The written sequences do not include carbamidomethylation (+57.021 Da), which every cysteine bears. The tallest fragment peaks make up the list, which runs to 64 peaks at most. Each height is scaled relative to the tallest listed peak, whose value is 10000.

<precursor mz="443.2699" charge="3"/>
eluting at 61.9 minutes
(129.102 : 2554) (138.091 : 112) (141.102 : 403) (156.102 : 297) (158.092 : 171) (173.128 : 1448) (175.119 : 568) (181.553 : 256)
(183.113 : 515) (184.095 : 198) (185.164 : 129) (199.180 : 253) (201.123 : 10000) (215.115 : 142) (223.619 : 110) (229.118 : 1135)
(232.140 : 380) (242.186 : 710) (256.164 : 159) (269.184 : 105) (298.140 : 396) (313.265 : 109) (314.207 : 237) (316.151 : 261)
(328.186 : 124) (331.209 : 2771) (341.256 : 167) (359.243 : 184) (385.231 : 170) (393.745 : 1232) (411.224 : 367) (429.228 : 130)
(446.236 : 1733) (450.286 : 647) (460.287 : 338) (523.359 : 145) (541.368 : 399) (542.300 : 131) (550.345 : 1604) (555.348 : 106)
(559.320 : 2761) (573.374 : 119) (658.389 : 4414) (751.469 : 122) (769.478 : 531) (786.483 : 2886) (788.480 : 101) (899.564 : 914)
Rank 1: DLSLIKVIDVGR
Confidence: almost certain
Monoisotopic mass: 1326.7871 Da | Precursor error: +0.6 ppm | Intensity explained: 81% | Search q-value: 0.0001 | Protein match: 6-phosphofructo-2-kinase/fructose-2,6-bisphosphatase 3 (PFKFB3, Q16875) | Protein positions: 209-220
Matched peaks: 175.119 [y1]; 232.140 [y2]; 331.209 [y3]; 446.236 [y4]; 223.619 [y4 2+]; 559.320 [y5]; 658.389 [y6]; 786.483 [y7]; 393.745 [y7 2+]; 899.564 [y8]; 450.286 [y8 2+]; 550.345 [y10 2+]; 229.118 [b2]; 316.151 [b3]; 769.478 [b7]; 158.092 [y1-NH3]; 215.115 [y2-NH3]; 385.231 [y7-NH3 2+]; 298.140 [b3-H2O]; 411.224 [b4-H2O]; 751.469 [b7-H2O]; 201.123 [a2]; 242.186 [int(IK)]; 314.207 [int(LSL)]; 328.186 [int(VID)]; 341.256 [int(IKV)]

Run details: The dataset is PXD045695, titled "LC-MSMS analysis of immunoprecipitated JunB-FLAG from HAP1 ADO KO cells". Species of origin: Homo sapiens. The sample: strain: HAP1; material: cells; genotype: ADO knockout, transfected with JUNB-FLAG plasmid; health: chronic myelogenous leukemia derived cell line; treatment: non-targeting control siRNA; dose: 25 nM siRNA; medium: IMDM; extract: JUNB-FLAG immunoprecipitation (Flag-Trap), Arg-C digest. Precursors were fragmented using HCD; instrument: Orbitrap Eclipse.